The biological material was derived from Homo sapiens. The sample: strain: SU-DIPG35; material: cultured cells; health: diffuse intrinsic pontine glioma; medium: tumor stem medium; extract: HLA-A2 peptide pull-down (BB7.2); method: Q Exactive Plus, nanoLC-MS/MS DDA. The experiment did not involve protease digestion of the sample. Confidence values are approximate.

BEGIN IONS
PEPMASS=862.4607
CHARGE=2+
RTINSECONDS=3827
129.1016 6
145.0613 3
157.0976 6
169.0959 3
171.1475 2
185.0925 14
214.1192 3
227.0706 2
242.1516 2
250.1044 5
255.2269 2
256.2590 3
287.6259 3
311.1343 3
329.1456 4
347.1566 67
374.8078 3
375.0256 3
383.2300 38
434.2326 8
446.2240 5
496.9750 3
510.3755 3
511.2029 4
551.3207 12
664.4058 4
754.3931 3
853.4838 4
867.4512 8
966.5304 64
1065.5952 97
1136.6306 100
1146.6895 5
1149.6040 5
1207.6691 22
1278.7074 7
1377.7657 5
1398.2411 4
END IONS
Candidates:
  (+42.01)-AASKPVEAAVVAAAVPSSG (0.99)
PTMs: acetylation on the N-terminus; Calculated monoisotopic mass: 1722.9152 Da; Precursor error: -4.9 ppm; Matched intensity: 79%; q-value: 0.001; Organism: Homo sapiens; Precursor neutral mass: 1722.907 Da
Marked peaks: 145.0613 y2-H2O, 157.0976 a2, 185.0925 b2, 214.1192 internal AAA, 242.1516 internal AAV, 250.1044 y3, 329.1456 y4-H2O, 347.1566 y4, 434.2326 b9^2+, 446.2240 y5, 867.4512 b9, 966.5304 b10, 1065.5952 b11, 1136.6306 b12, 1207.6691 b13, 1278.7074 b14, 1377.7657 b15